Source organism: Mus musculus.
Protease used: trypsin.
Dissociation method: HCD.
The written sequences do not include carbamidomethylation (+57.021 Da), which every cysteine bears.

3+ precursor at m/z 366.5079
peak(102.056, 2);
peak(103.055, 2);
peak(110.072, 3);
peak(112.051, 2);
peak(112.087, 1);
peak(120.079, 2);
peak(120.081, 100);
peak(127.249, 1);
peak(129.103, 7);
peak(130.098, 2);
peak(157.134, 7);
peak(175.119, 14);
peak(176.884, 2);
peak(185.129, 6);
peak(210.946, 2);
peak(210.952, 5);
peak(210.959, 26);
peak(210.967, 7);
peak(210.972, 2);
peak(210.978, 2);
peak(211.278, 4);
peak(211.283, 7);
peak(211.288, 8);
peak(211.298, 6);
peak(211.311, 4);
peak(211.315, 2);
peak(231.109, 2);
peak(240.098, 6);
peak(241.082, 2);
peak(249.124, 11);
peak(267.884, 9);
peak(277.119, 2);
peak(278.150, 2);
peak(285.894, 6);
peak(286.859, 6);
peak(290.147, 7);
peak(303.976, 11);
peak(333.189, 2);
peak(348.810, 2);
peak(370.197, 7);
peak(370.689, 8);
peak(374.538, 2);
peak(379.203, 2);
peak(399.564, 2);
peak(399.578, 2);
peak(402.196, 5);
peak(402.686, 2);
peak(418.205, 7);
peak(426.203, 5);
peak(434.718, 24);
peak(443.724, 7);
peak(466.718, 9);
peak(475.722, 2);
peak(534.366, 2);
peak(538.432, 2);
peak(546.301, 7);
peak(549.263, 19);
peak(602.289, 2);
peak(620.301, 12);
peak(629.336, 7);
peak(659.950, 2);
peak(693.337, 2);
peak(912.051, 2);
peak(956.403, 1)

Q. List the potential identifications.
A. {"FEQM[Oxidation]KQDR": "99%"}

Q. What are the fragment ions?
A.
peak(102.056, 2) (immonium E);
peak(103.055, 2) (?);
peak(110.072, 3) (?);
peak(112.051, 2) (?);
peak(112.087, 1) (immonium R-NH3);
peak(120.079, 2) (?);
peak(120.081, 100) (immonium F);
peak(127.249, 1) (?);
peak(129.103, 7) (?);
peak(130.098, 2) (?);
peak(157.134, 7) (?);
peak(175.119, 14) (y_1);
peak(176.884, 2) (?);
peak(185.129, 6) (?);
peak(210.946, 2) (?);
peak(210.952, 5) (?);
peak(210.959, 26) (?);
peak(210.967, 7) (?);
peak(210.972, 2) (?);
peak(210.978, 2) (?);
peak(211.278, 4) (?);
peak(211.283, 7) (?);
peak(211.288, 8) (?);
peak(211.298, 6) (?);
peak(211.311, 4) (?);
peak(211.315, 2) (?);
peak(231.109, 2) (?);
peak(240.098, 6) (?);
peak(241.082, 2) (?);
peak(249.124, 11) (a_2);
peak(267.884, 9) (?);
peak(277.119, 2) (b_2);
peak(278.150, 2) (?);
peak(285.894, 6) (?);
peak(286.859, 6) (?);
peak(290.147, 7) (y_2);
peak(303.976, 11) (?);
peak(333.189, 2) (?);
peak(348.810, 2) (?);
peak(370.197, 7) (?);
peak(370.689, 8) (?);
peak(374.538, 2) (?);
peak(379.203, 2) (?);
peak(399.564, 2) (?);
peak(399.578, 2) (?);
peak(402.196, 5) (y_6-H2O++);
peak(402.686, 2) (y_6-NH3++);
peak(418.205, 7) (y_3);
peak(426.203, 5) (?);
peak(434.718, 24) (?);
peak(443.724, 7) (y_7-CH4SO++);
peak(466.718, 9) (y_7-H2O++);
peak(475.722, 2) (y_7++);
peak(534.366, 2) (?);
peak(538.432, 2) (?);
peak(546.301, 7) (y_4);
peak(549.263, 19) (?);
peak(602.289, 2) (?);
peak(620.301, 12) (?);
peak(629.336, 7) (y_5-CH4SO);
peak(659.950, 2) (?);
peak(693.337, 2) (y_5);
peak(912.051, 2) (?);
peak(956.403, 1) (?)

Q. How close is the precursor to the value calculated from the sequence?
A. m/z (calc) = 366.5063; error = +4.3 ppm.

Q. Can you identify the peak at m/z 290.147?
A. Ion: y_2. m/z: 290.147. Corresponds to the last 2 residues (DR), charge 1+.

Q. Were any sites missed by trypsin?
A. 1 (after K5).

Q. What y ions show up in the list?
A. y1, y2, y3, y4, y5 and y7.